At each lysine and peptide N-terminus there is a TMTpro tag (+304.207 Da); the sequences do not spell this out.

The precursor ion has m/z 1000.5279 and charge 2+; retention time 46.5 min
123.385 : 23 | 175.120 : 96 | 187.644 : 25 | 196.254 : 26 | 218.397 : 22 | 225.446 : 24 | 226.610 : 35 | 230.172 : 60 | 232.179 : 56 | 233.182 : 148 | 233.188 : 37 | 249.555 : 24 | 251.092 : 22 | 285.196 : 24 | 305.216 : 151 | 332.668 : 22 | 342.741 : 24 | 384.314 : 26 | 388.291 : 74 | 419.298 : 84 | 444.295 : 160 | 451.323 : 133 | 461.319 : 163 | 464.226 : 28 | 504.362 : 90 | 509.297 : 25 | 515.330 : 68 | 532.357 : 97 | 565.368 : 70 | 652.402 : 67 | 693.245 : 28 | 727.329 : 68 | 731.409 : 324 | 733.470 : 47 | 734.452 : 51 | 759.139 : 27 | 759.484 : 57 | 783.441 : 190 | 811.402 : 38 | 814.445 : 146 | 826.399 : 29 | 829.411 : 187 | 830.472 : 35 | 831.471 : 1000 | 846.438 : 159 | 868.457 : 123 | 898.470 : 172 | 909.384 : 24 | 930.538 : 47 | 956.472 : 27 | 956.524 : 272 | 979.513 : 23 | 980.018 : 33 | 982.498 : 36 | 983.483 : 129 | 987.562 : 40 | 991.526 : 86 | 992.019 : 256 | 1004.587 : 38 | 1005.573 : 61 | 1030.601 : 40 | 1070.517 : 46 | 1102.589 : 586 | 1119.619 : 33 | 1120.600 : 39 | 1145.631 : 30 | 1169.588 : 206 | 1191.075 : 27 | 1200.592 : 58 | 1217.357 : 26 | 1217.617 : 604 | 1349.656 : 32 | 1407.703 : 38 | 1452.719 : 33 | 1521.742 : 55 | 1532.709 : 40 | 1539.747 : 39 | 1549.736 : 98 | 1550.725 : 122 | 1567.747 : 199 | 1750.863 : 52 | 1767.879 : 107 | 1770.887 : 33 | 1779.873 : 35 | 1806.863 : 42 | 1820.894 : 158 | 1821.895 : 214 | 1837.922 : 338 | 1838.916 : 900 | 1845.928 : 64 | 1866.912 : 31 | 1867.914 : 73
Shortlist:
1. RAPSDVGDDMSNK, secure
Molecular formula: C70[13C]14H140N20[15N]4O29S; Calculated mass: 1999.0290 Da; Explained intensity: 45%; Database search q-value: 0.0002; Organism: Mus musculus
Matched peaks: 305.216: intact tag, 451.323: y1, 461.319: b1, 504.362: a2, 515.330: b2-NH3, 532.357: b2, 565.368: y2, 652.402: y3, 783.441: y4, 814.445: b5-NH3, 831.471: b5, 898.470: y5, 930.538: b6, 987.562: b7, 991.526: parent-H2O++, 992.019: parent-NH3++, 1070.517: y7, 1102.589: b8, 1169.588: y8, 1200.592: b9-NH3, 1217.617: b9, 1521.742: y12-H2O, 1532.709: b12-NH3, 1539.747: y12, 1549.736: b12

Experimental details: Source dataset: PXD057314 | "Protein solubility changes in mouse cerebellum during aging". This one is from Mus musculus. Experimental condition: run type: fraction series; material: cerebellum; fraction: 54. Proteolysis: trypsin. Fragmentation was carried out by HCD, with Orbitrap Exploris 480 as the instrument.